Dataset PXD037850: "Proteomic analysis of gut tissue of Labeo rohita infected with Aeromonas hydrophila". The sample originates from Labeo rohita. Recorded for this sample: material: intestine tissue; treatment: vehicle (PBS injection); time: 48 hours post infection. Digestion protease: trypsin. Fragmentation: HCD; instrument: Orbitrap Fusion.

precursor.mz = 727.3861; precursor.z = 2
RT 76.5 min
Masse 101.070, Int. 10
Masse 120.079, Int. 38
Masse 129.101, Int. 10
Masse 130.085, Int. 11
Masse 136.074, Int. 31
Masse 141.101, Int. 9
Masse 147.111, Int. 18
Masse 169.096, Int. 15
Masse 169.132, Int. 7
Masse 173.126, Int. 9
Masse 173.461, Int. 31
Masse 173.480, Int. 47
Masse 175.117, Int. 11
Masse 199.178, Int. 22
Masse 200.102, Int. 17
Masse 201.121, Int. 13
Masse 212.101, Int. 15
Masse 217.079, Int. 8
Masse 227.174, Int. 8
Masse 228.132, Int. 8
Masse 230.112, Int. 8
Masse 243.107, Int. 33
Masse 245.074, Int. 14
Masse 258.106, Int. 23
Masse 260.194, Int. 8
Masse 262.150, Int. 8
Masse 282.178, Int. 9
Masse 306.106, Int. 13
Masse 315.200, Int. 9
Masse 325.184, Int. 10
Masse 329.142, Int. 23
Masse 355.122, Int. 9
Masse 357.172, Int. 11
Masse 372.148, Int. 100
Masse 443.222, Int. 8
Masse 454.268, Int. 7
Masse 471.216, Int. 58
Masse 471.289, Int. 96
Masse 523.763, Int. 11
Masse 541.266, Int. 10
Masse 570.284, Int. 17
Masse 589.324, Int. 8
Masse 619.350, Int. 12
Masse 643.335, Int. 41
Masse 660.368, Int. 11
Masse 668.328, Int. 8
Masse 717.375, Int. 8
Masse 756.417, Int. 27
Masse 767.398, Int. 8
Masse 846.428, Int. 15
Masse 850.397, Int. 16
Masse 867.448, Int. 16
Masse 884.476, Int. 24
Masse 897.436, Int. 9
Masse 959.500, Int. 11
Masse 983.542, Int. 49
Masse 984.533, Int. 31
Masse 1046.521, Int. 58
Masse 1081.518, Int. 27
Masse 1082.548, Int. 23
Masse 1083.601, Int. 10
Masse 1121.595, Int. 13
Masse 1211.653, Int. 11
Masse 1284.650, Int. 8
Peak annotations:
147.111: y(1)
260.194: y(2)
471.289: y(4)
643.335: y(6)
756.417: y(7)
884.476: y(8)
983.542: y(9)
1211.653: y(11)
243.107: b(2)
372.148: b(3)
471.216: b(4)
570.284: b(5)
129.101: y(1)-18
130.085: y(1)-17
867.448: y(8)-17
355.122: b(3)-17
443.222: a(4)
212.101: internal-PN
228.132: internal-VQ
230.112: internal-QE-28
258.106: internal-QE
325.184: internal-PNI
357.172: internal-QEV
101.070: immonium Q
Ranked matches: {"(+43.01)-AQEVVQLGDPNIK": 0.90}
Modified residues: carbamylation on the N-terminus; Molecular formula: C62H104N18O22; Monoisotopic mass: 1452.7573 Da; Precursor error: +0.3 ppm; Explained intensity: 49%; Cleavages seen: 9 of 12; From protein: Tryptophan 2,3-dioxygenase (TDO2, A0A498NRY6); Taxon: Labeo rohita; Precursor neutral mass: 1452.758 Da